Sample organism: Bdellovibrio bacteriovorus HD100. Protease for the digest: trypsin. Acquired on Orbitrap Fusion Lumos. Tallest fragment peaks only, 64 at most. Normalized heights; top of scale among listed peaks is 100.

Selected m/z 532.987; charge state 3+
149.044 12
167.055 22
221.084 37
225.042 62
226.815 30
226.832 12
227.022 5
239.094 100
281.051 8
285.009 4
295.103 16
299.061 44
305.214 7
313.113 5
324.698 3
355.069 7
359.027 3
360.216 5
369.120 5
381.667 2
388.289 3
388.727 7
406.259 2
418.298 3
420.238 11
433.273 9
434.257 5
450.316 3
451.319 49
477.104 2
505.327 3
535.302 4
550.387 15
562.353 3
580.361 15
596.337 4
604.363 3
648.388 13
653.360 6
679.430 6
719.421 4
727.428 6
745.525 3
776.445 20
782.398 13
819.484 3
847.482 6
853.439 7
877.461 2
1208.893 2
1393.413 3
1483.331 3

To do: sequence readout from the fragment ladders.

The neutral mass is 1595.939 Da for the 3+ precursor at m/z 532.987.

y series from the C-terminal end, starting value H2O + H+ (19.018):
y1 451.319: +432.301 = K(+304.21)
y2 550.387: +99.068 = V
y3 679.430: +129.043 = E
Beyond the last y ion, up to the whole peptide (MH+): 917.52 = a gap (residues unknown)

Reading from the N-terminal end, the b series starts at a proton (1.007):
b1 406.259: +405.252 = T with the terminal +304.21
b2 535.302: +129.043 = E
b3 648.388: +113.086 = L/I
b4 719.421: +71.033 = A
b5 776.445: +57.024 = G
b6 847.482: +71.037 = A

Across the two ladders, b 847.482 to the complement of y 679.430: 71.04 = A

The peptide assignment is (tmtpro)-TELAGAAEVK(tmtpro), for which the calculated mass is 1595.938 Da. The ladders do not distinguish L from I.

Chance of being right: 0.99
Peak assignments: y1 = 451.319; b5 = 776.445; y2 = 550.387; b3 = 648.388; whole tag = 305.214; b6 = 847.482; y3 = 679.430; b4 = 719.421; b2 = 535.302; a6 = 819.484; b1 = 406.259